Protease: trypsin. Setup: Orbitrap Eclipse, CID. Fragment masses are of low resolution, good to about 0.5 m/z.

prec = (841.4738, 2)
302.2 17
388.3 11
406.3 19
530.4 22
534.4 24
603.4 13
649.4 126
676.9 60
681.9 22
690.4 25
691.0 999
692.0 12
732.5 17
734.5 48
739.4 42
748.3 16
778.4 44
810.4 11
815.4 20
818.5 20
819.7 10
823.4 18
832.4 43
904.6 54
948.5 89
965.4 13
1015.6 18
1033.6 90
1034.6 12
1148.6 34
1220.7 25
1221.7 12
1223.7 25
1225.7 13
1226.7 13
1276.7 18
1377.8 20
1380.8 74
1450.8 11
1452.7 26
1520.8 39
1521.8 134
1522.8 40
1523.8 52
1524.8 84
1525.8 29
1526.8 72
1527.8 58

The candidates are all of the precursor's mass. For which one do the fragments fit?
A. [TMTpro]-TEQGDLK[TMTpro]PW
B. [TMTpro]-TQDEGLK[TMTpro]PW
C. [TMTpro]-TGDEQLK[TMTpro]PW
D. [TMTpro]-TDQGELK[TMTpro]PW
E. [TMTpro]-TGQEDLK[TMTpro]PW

B ([TMTpro]-TQDEGLK[TMTpro]PW).

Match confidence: 99%
Assignments:
- 302.2: y2
- 406.3: b1
- 534.4: b2
- 649.4: b3
- 691.0: b7²⁺
- 734.5: y3
- 739.4: b8²⁺
- 778.4: b4
- 818.5: b5-NH3
- 832.4: precursor-H2O²⁺
- 904.6: y5
- 948.5: b6
- 1033.6: y6
- 1034.6: y6 isotope
- 1148.6: y7
- 1380.8: b7